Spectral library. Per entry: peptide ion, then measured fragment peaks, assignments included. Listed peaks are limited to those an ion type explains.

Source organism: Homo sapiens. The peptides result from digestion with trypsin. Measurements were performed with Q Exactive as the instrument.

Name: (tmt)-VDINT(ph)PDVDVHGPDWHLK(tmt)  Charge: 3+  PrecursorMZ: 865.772
110.0711[97] H immonium
155.0808[5] internal-GP
159.0910[4] W immonium
185.0913[5] internal-PD-CO
195.0873[7] internal-HG
209.1388[3] internal-VH-CO
213.0867[17] internal-PD
223.1550[3] internal-HL-CO
230.1698[100] tag ion
237.1348[7] internal-VH
251.1500[3] internal-HL
270.1079[7] internal-GPD
294.1553[4] internal-VHG
301.2430[11] a1
312.1543[3] internal-PDV
313.7123[5] y3^2
324.1451[7] internal-WH
329.2376[13] b1
352.1605[4] internal-DVH
376.2749[62] y1
406.7523[4] y4^2
407.1667[10] internal-HGPD
427.1817[18] internal-PDVD
437.2294[3] internal-WHL
444.2646[60] b2
489.3589[54] y2
512.7924[4] y6^2
529.3542[4] a3
541.3032[8] y7^2
557.3483[19] b3
609.8320[10] y8^2
626.4175[38] y3
643.3949[3] a4
659.3675[4] y9^2
671.3914[39] b4
754.4279[65] b5-H3PO4
812.4967[33] y4
927.5222[4] y5
966.5058[12] b7-H3PO4
1024.5767[13] y6
1081.5952[29] y7
1180.6036[21] b9-H3PO4
1218.6562[3] y8
1279.6675[5] b10-H3PO4
ID confidence: 99%

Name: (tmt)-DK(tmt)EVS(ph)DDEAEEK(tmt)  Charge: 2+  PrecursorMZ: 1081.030
230.1698[100] tag ion
345.1968[12] b1
376.2747[30] y1
487.3078[4] y2-H2O
505.3169[18] y2
615.3253[2] b7-H3PO4^2
616.3494[3] y3-H2O
634.3593[7] y3
674.4584[3] a2
702.4528[8] b2
705.3964[11] y4
803.4981[7] a3
816.4302[5] y5-H2O
831.4962[15] b3
834.4387[13] y5
859.9474[2] y11-H3PO4^2
902.5711[4] a4
930.5646[4] b4
949.4647[10] y6
999.5876[2] b5-H3PO4
1032.0427[5] precursor-H3PO4^2
1064.4961[3] y7
1114.6102[8] b6-H3PO4
1133.5133[3] y8-H3PO4
1134.5175[4] y8-H3PO4 M+1
1229.6382[8] b7-H3PO4
1230.6464[9] b7-H3PO4 M+1
1232.5867[4] y9-H3PO4
1361.6305[3] y10-H3PO4
1362.6316[3] y10-H3PO4 M+1
ID confidence: 99%

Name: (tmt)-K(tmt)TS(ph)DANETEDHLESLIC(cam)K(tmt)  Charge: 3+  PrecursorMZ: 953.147
110.0710[83] H immonium
223.1544[9] internal-HL-CO
225.0977[8] internal-DH-CO
230.1695[100] tag ion
243.1331[5] internal-LE
251.1497[12] internal-HL
253.0921[18] internal-DH
312.1550[5] internal-LES-H2O
330.1651[5] internal-LES
366.1757[8] internal-DHL
376.2743[54] y1
379.2510[4] b3-H3PO4^2
382.1357[5] internal-EDH
436.7648[17] b4-H3PO4^2
467.2215[4] internal-HLES
529.3051[5] b6-H3PO4^2
536.3047[97] y2
559.4301[9] a1
587.4268[26] b1
593.8270[5] b7-H3PO4^2
614.8494[4] y8^2
644.3494[5] b8-H3PO4^2
649.3882[54] y3
688.4769[7] b2
708.8728[5] b9-H3PO4^2
757.4976[7] b3-H3PO4
762.4720[25] y4
766.3832[35] b10-H3PO4^2
806.3676[4] b10-H2O^2
815.3735[5] b10^2
815.8745[7] b10^2 M+1
831.4904[4] y5-H2O
834.9142[15] b11-H3PO4^2
849.5029[49] y5
872.5248[10] b4-H3PO4
891.4542[3] b12-H3PO4^2
955.9791[4] b13-H3PO4^2
956.4795[5] b13-H3PO4^2 M+1
960.5366[7] y6-H2O
970.4995[5] b4
978.5455[54] y6
999.4958[4] b14-H3PO4^2
1057.5995[4] b6-H3PO4
1091.6274[29] y7
1186.6428[5] b7-H3PO4
1228.6849[10] y8
1343.7137[3] y9
1531.7639[9] b10-H3PO4
ID confidence: 95%
Could also be: (tmt)-K(tmt)T(ph)SDANETEDHLESLIC(cam)K(tmt) - 5%